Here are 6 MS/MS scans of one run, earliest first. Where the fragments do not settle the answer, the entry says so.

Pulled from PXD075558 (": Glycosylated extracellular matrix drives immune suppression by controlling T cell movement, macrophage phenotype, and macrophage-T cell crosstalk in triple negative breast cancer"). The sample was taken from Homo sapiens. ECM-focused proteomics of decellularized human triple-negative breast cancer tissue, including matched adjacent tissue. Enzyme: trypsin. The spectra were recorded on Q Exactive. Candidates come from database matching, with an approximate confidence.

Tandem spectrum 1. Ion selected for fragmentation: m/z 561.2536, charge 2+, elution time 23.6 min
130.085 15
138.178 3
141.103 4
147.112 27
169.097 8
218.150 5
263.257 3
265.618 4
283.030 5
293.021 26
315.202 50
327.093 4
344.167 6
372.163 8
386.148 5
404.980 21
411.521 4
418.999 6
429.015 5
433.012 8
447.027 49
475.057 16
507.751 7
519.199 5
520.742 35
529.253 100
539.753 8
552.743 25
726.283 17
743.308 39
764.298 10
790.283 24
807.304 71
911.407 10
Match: (carb)-RGDM(ox)SSNPAK, more likely than not
Annotated peaks:
130.085 15 y_1-NH3+
138.178 3 unknown
141.103 4 unknown
147.112 27 y_1+
169.097 8 unknown
218.150 5 y_2+
263.257 3 unknown
265.618 4 unknown
283.030 5 unknown
293.021 26 unknown
315.202 50 y_3+
327.093 4 unknown
344.167 6 a_3+
372.163 8 b_3+
386.148 5 unknown
404.980 21 unknown
411.521 4 unknown
418.999 6 unknown
429.015 5 unknown
433.012 8 unknown
447.027 49 unknown
475.057 16 unknown
507.751 7 unknown
519.199 5 b_4+
520.742 35 unknown
529.253 100 precursor-CH4SO++
539.753 8 unknown
552.743 25 precursor-NH3++
726.283 17 unknown
743.308 39 b_7-CH4SO+
764.298 10 unknown
790.283 24 b_7-NH3+
807.304 71 b_7+
911.407 10 unknown

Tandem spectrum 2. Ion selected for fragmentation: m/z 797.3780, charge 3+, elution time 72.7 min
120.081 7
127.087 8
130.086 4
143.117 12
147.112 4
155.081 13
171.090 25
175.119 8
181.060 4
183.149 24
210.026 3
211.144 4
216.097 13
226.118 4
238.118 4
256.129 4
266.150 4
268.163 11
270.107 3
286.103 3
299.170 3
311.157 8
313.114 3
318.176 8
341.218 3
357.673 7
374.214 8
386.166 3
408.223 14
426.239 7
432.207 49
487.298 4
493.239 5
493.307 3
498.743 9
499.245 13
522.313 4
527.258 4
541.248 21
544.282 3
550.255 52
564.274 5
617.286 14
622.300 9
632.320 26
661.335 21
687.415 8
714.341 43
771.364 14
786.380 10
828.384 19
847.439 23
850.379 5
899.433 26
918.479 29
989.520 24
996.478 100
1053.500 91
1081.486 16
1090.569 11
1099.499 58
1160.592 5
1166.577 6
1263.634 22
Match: ADIMFLVDSSGSIGPENFSKM(ox)K at M+1, less likely
Annotated peaks:
120.081 7 immonium F
127.087 8 unknown
130.086 4 y_1-NH3+
143.117 12 unknown
147.112 4 y_1+
155.081 13 unknown
171.090 25 unknown
175.119 8 unknown
181.060 4 unknown
183.149 24 unknown
210.026 3 unknown
211.144 4 unknown
216.097 13 unknown
226.118 4 unknown
238.118 4 unknown
256.129 4 unknown
266.150 4 unknown
268.163 11 internal IGP
270.107 3 unknown
286.103 3 unknown
299.170 3 unknown
311.157 8 unknown
313.114 3 unknown
318.176 8 unknown
341.218 3 unknown
357.673 7 unknown
374.214 8 unknown
386.166 3 unknown
408.223 14 unknown
426.239 7 unknown
432.207 49 unknown
487.298 4 unknown
493.239 5 unknown
493.307 3 unknown
498.743 9 y_8++
499.245 13 y_8++ M+1
522.313 4 unknown
527.258 4 y_9++
541.248 21 unknown
544.282 3 unknown
550.255 52 unknown
564.274 5 unknown
617.286 14 unknown
622.300 9 unknown
632.320 26 unknown
661.335 21 unknown
687.415 8 unknown
714.341 43 unknown
771.364 14 unknown
786.380 10 unknown
828.384 19 unknown
847.439 23 unknown
850.379 5 unknown
899.433 26 y_7+
918.479 29 unknown
989.520 24 unknown
996.478 100 y_8+
1053.500 91 y_9+
1081.486 16 unknown
1090.569 11 unknown
1099.499 58 unknown
1160.592 5 unknown
1166.577 6 y_10+
1263.634 22 unknown

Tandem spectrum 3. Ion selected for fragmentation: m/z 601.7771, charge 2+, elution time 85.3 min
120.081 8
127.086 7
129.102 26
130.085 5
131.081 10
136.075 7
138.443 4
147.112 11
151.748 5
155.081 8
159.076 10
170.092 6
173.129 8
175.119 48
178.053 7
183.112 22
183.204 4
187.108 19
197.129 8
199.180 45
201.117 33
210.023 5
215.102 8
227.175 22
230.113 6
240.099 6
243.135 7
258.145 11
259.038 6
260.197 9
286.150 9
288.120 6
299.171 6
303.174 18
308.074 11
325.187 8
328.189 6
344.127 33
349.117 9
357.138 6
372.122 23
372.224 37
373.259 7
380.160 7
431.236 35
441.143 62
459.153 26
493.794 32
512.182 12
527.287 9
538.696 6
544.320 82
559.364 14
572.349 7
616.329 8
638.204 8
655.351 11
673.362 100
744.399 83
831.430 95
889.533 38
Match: C(pyrocam)DISAEIQQR, more likely than not
Annotated peaks:
120.081 8 unknown
127.086 7 unknown
129.102 26 unknown
130.085 5 unknown
131.081 10 internal SA-CO
136.075 7 unknown
138.443 4 unknown
147.112 11 unknown
151.748 5 unknown
155.081 8 unknown
159.076 10 internal SA
170.092 6 unknown
173.129 8 unknown
175.119 48 y_1+
178.053 7 unknown
183.112 22 unknown
183.204 4 unknown
187.108 19 unknown
197.129 8 unknown
199.180 45 unknown
201.117 33 unknown
210.023 5 unknown
215.102 8 unknown
227.175 22 unknown
230.113 6 unknown
240.099 6 unknown
243.135 7 internal EI
258.145 11 unknown
259.038 6 b_2+
260.197 9 unknown
286.150 9 y_2-NH3+
288.120 6 internal SAE
299.171 6 unknown
303.174 18 y_2+
308.074 11 unknown
325.187 8 unknown
328.189 6 unknown
344.127 33 a_3+
349.117 9 unknown
357.138 6 unknown
372.122 23 b_3+
372.224 37 unknown
373.259 7 unknown
380.160 7 unknown
431.236 35 y_3+
441.143 62 b_4-H2O+
459.153 26 b_4+
493.794 32 unknown
512.182 12 b_5-H2O+
527.287 9 unknown
538.696 6 unknown
544.320 82 y_4+
559.364 14 unknown
572.349 7 unknown
616.329 8 unknown
638.204 8 unknown
655.351 11 y_5-H2O+
673.362 100 y_5+
744.399 83 y_6+
831.430 95 y_7+
889.533 38 unknown

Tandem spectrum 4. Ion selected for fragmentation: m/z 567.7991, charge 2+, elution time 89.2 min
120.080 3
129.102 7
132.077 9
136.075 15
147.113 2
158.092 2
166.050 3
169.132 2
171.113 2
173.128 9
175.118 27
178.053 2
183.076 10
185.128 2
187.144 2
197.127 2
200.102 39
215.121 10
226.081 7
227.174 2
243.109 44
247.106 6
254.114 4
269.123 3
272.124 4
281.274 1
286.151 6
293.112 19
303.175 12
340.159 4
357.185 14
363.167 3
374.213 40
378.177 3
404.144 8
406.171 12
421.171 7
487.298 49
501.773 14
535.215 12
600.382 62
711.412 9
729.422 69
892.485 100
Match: (carb)-AQYELIAQR, highly likely
Chemical formula: C49H79N15O16
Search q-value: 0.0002
Protein: Keratin, type II cytoskeletal 79 (KRT79, Q5XKE5)
Order not shown by the fragments: A1-Q2
Annotated peaks:
120.080 3 unknown
129.102 7 unknown
132.077 9 unknown
136.075 15 immonium Y
147.113 2 unknown
158.092 2 y_1-NH3+
166.050 3 unknown
169.132 2 unknown
171.113 2 unknown
173.128 9 unknown
175.118 27 y_1+
178.053 2 unknown
183.076 10 unknown
185.128 2 internal IA
187.144 2 unknown
197.127 2 unknown
200.102 39 internal AQ
215.121 10 unknown
226.081 7 b_2-NH3+
227.174 2 internal LI
243.109 44 b_2+
247.106 6 unknown
254.114 4 unknown
269.123 3 unknown
272.124 4 unknown
281.274 1 unknown
286.151 6 y_2-NH3+
293.112 19 internal YE
303.175 12 y_2+
340.159 4 unknown
357.185 14 y_3-NH3+
363.167 3 unknown
374.213 40 y_3+
378.177 3 a_3+
404.144 8 unknown
406.171 12 b_3+
421.171 7 internal QYE
487.298 49 y_4+
501.773 14 y_8-H2O++
535.215 12 b_4+
600.382 62 y_5+
711.412 9 y_6-H2O+
729.422 69 y_6+
892.485 100 y_7+

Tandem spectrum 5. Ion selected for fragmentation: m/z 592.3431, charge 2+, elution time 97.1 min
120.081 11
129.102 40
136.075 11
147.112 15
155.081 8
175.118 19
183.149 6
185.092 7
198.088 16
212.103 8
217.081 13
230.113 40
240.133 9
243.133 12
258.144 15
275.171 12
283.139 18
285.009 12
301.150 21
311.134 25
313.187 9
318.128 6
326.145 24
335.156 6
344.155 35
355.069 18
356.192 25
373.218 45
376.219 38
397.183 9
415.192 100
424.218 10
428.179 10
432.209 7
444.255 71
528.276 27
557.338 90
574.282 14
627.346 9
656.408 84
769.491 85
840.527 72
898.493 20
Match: (carb)-ATQALVLAPTR, highly likely
Chemical formula: C51H90N16O16
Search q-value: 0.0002
Protein: Eukaryotic initiation factor 4A-I (EIF4A1, P60842)
Order not shown by the fragments: A1-Q3, P9-T10
Annotated peaks:
120.081 11 unknown
129.102 40 unknown
136.075 11 unknown
147.112 15 unknown
155.081 8 unknown
175.118 19 y_1+
183.149 6 unknown
185.092 7 unknown
198.088 16 b_2-H2O+
212.103 8 internal TQ-H2O
217.081 13 unknown
230.113 40 internal TQ
240.133 9 unknown
243.133 12 unknown
258.144 15 unknown
275.171 12 unknown
283.139 18 internal TQA-H2O
285.009 12 unknown
301.150 21 internal TQA
311.134 25 unknown
313.187 9 internal QAL
318.128 6 unknown
326.145 24 b_3-H2O+
335.156 6 unknown
344.155 35 b_3+
355.069 18 unknown
356.192 25 y_3-NH3+
373.218 45 y_3+
376.219 38 unknown
397.183 9 b_4-H2O+
415.192 100 b_4+
424.218 10 unknown
428.179 10 unknown
432.209 7 unknown
444.255 71 y_4+
528.276 27 b_5+
557.338 90 y_5+
574.282 14 unknown
627.346 9 b_6+
656.408 84 y_6+
769.491 85 y_7+
840.527 72 y_8+
898.493 20 unknown

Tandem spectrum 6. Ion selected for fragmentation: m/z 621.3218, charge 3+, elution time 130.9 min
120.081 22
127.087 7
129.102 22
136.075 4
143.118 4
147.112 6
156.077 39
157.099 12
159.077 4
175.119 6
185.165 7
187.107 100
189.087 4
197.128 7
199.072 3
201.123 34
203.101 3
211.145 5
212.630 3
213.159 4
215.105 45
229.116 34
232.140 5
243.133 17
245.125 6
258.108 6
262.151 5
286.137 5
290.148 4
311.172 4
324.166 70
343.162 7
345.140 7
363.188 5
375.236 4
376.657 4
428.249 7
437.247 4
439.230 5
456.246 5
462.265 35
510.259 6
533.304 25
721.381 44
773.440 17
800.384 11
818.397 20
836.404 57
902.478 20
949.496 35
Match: DVAGLSQELLN(deam)TSASLSR, highly likely
Chemical formula: C77H132N22O31
Protein: Laminin subunit alpha-1 (LAMA1, P25391)
Order not shown by the fragments: D1-V2, S6-E8, T12-S13
Annotated peaks:
120.081 22 unknown
127.087 7 unknown
129.102 22 unknown
136.075 4 unknown
143.118 4 unknown
147.112 6 unknown
156.077 39 unknown
157.099 12 unknown
159.077 4 internal SA
175.119 6 y_1+
185.165 7 unknown
187.107 100 a_2+
189.087 4 internal TS
197.128 7 unknown
199.072 3 unknown
201.123 34 internal LS
203.101 3 unknown
211.145 5 unknown
212.630 3 unknown
213.159 4 unknown
215.105 45 b_2+
229.116 34 unknown
232.140 5 unknown
243.133 17 internal EL
245.125 6 y_2-NH3+
258.108 6 internal QE
262.151 5 y_2+
286.137 5 b_3+
290.148 4 unknown
311.172 4 unknown
324.166 70 unknown
343.162 7 b_4+
345.140 7 internal SQE
363.188 5 unknown
375.236 4 y_3+
376.657 4 unknown
428.249 7 a_5+
437.247 4 unknown
439.230 5 unknown
456.246 5 b_5+
462.265 35 y_4+
510.259 6 unknown
533.304 25 y_5+
721.381 44 y_7+
773.440 17 unknown
800.384 11 b_8+
818.397 20 y_8-H2O+
836.404 57 y_8+
902.478 20 unknown
949.496 35 y_9+